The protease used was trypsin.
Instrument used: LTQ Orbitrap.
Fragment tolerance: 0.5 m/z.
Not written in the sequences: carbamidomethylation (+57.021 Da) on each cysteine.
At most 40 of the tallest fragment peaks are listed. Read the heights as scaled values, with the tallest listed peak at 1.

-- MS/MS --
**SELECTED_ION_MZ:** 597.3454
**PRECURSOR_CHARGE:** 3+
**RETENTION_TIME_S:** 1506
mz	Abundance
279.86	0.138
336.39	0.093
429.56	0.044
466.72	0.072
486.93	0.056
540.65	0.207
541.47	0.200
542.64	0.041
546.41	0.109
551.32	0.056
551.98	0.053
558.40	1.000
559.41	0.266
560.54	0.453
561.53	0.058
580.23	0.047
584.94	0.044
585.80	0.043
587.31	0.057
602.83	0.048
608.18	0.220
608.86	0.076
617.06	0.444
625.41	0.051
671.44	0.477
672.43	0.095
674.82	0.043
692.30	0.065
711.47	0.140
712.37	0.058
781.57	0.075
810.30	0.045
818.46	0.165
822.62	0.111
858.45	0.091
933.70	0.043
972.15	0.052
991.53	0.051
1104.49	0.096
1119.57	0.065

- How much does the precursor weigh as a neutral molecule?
  First m/z − 1.00728, then × 3: 1789.014 Da.

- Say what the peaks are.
  558.40 = y6 | 279.86 = y6++ | 671.44 = y7 | 336.39 = y7++ | 818.46 = y8 | 466.72 = y9++ | 625.41 = y12++ | 711.47 = b7 | 858.45 = b8 | 486.93 = b9++ | 1119.57 = b10 | 560.54 = b10++ | 617.06 = b11++ | 822.62 = b16++ | 551.32 = b10-H2O++ | 540.65 = y10++ or y15+++ | 608.18 = b11-H2O++ or b11-NH3++ | 559.41 = y6 M+1 | 672.43 = y7 M+1 | 712.37 = b7 M+1

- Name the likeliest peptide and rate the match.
  GLKLEGLFNFLPATAAK (almost certain, 99%)